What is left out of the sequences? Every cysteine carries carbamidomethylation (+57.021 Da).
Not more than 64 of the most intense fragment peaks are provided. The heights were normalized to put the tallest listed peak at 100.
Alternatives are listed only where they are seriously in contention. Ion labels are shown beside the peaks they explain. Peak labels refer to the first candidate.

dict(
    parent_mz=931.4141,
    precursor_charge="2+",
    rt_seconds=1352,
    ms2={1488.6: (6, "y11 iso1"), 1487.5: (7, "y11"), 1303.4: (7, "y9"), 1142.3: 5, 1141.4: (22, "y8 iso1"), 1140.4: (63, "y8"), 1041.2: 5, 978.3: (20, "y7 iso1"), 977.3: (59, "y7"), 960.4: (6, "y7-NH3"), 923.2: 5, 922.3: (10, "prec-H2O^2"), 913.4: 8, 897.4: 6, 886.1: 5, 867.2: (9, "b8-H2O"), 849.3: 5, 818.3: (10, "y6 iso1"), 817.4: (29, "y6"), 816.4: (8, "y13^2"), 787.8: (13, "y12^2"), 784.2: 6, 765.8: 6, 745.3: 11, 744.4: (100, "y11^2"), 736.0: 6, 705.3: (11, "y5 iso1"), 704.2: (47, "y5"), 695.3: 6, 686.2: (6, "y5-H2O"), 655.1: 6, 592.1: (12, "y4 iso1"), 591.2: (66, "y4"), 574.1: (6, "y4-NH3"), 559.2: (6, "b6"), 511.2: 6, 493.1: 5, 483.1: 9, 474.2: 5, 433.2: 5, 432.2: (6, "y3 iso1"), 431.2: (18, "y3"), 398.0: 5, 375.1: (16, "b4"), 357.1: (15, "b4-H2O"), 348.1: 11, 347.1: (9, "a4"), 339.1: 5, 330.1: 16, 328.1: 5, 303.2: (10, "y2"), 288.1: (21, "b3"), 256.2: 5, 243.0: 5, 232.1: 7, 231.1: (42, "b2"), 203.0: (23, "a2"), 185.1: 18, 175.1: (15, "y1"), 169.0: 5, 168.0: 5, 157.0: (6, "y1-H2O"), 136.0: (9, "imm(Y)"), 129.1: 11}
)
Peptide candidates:
#1 TEGSPSYYCLICQQR, confident
PTMs: only the fixed ones
Chemical formula: C78H120N22O27S2
Theoretical neutral mass: 1860.8135 Da
Error: +0.1 ppm
Bond coverage: 12 of 14
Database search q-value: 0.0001
Taxon: Drosophila melanogaster
Measured neutral mass: 1860.814 Da

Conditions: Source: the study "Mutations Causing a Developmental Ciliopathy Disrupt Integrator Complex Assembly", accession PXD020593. Organisms in this study: Drosophila melanogaster and Homo sapiens. Sample details: strain: S2. Protease for the digest: trypsin. Acquired on Orbitrap Fusion. Expect fragment mass errors of up to 0.5 m/z.